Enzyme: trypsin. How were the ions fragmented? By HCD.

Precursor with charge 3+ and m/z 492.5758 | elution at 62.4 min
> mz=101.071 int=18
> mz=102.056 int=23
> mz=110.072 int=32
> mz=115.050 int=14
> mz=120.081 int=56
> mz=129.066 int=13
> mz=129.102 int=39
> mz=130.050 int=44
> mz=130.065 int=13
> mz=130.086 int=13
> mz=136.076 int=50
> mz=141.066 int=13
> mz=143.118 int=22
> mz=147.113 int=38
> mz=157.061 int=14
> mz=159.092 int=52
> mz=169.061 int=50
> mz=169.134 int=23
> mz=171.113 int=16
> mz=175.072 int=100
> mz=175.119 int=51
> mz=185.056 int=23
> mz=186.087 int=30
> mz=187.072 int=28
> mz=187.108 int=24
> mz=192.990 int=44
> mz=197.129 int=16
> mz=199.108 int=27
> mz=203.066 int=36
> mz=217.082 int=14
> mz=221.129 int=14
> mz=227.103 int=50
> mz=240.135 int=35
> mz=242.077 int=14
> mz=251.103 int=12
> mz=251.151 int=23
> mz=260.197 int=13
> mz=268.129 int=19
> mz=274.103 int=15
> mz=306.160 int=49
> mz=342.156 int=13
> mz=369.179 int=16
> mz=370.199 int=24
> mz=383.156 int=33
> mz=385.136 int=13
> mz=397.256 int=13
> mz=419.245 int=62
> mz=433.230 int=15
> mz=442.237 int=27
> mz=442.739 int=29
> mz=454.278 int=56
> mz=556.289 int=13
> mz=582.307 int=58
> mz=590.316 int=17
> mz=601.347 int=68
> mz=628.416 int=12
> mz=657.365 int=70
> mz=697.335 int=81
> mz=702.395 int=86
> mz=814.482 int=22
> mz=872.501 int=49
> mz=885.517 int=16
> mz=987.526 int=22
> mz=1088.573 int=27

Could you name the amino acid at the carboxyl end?
K, lysine.

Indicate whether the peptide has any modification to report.
No, there is none to report.

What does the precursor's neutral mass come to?
A neutral mass of 1474.706 Da follows from (m/z − 1.00728) × 3.

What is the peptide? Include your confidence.
DSGQTDGLTFGHLK (99%)

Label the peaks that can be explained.
m/z 175.072: a2
m/z 702.395: y6
m/z 601.347: y5
m/z 120.081: immonium F
m/z 454.278: y4
m/z 872.501: y8
m/z 129.102: y1-H2O
m/z 147.113: y1
m/z 203.066: b2
m/z 110.072: immonium H
m/z 1088.573: y10
m/z 185.056: b2-H2O
m/z 987.526: y9
m/z 101.071: immonium Q
m/z 274.103: internal TDG
m/z 242.077: b3-H2O
m/z 342.156: internal FGH
m/z 130.086: y1-NH3
m/z 397.256: y3
m/z 260.197: y2

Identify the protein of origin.
Protein mab-21-like 4 (MAB21L4, Q08AI8), residues 285 to 298.

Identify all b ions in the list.
b2.